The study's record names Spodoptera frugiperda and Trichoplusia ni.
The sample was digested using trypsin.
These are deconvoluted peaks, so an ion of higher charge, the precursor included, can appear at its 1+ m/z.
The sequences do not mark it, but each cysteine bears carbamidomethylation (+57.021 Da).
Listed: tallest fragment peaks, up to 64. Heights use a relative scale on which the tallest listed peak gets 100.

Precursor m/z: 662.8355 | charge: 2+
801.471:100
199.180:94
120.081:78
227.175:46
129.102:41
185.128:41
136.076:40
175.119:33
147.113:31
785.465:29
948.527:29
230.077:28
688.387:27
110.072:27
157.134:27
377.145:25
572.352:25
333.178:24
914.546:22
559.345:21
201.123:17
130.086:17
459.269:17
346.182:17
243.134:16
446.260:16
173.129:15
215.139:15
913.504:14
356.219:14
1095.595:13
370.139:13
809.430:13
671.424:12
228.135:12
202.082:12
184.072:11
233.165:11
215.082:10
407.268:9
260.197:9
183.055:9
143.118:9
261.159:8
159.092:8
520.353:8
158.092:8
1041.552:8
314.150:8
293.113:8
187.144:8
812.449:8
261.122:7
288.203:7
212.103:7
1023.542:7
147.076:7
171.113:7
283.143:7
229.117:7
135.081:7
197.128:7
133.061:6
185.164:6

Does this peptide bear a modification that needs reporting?
No.

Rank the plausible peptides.
NDFYNVLLGNR, 99%

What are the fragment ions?
175.119	y(1) +R
346.182	y(3) +GN
459.269	y(4) +L
572.352	y(5) +L
671.424	y(6) +V
785.465	y(7) +N
948.527	y(8) +Y
1095.595	y(9) +F
230.077	b(2) +ND
377.145	b(3) +F
158.092	y(1)-NH3
202.082	a(2)
120.081	F immonium
136.076	Y immonium

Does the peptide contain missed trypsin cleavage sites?
No.

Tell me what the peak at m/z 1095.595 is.
m/z 1095.595 corresponds to y(9), i.e. the last 9 residues (FYNVLLGNR), charge 1+.

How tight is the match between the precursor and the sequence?
Calculation gives m/z 662.8359, hence an error of -0.5 ppm.